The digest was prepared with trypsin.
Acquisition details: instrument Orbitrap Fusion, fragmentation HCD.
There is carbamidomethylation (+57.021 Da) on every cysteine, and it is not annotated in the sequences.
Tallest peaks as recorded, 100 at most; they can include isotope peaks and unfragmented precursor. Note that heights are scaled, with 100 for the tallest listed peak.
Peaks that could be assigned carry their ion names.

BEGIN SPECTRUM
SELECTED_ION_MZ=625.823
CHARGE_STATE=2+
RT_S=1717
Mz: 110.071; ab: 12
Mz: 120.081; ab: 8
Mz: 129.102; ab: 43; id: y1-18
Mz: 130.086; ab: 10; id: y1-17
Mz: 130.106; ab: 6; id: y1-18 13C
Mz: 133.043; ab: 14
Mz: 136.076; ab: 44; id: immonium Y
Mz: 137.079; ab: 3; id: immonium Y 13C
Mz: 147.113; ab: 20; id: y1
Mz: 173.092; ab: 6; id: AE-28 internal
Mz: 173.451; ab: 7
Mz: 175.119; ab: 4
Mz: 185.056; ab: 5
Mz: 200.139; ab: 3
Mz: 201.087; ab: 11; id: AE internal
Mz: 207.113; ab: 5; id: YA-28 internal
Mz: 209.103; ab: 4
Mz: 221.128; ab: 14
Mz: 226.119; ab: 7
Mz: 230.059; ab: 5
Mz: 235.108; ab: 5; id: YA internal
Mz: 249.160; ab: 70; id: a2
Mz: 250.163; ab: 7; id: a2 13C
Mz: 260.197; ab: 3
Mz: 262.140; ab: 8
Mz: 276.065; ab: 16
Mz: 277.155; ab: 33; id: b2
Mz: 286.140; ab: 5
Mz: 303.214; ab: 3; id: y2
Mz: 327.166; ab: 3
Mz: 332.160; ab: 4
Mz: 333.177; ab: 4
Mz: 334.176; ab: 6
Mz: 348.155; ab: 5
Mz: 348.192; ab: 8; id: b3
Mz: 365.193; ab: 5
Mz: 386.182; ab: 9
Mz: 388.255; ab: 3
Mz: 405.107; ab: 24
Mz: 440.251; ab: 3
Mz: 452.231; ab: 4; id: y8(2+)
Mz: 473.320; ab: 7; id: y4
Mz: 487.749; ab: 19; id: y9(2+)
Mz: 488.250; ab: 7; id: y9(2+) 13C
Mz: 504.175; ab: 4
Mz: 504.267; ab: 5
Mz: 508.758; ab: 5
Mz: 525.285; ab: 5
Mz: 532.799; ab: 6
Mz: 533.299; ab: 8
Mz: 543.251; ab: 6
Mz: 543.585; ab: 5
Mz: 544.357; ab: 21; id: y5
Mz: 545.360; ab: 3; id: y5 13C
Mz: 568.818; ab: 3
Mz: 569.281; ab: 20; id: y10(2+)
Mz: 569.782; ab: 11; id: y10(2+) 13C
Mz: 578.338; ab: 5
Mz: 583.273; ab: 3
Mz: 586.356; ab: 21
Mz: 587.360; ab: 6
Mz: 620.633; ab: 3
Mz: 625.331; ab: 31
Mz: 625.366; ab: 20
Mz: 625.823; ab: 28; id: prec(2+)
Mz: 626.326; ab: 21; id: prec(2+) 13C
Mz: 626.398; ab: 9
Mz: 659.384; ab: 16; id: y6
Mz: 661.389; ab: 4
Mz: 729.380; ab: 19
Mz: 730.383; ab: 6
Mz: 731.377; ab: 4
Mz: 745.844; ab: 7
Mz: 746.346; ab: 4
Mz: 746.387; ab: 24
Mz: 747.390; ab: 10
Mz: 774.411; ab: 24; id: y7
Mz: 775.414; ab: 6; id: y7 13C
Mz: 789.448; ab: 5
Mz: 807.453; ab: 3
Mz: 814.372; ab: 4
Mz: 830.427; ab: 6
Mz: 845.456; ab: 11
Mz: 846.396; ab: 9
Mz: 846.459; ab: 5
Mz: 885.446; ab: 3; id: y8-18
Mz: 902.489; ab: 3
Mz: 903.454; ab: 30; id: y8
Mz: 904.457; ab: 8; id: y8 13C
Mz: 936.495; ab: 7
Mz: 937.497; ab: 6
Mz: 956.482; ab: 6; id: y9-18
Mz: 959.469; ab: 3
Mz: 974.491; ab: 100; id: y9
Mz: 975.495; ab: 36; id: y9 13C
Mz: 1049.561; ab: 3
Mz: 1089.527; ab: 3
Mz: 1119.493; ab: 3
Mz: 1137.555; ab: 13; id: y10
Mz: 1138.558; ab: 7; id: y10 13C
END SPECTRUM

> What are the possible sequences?
  LYAEDDAGIRK: very high, 99%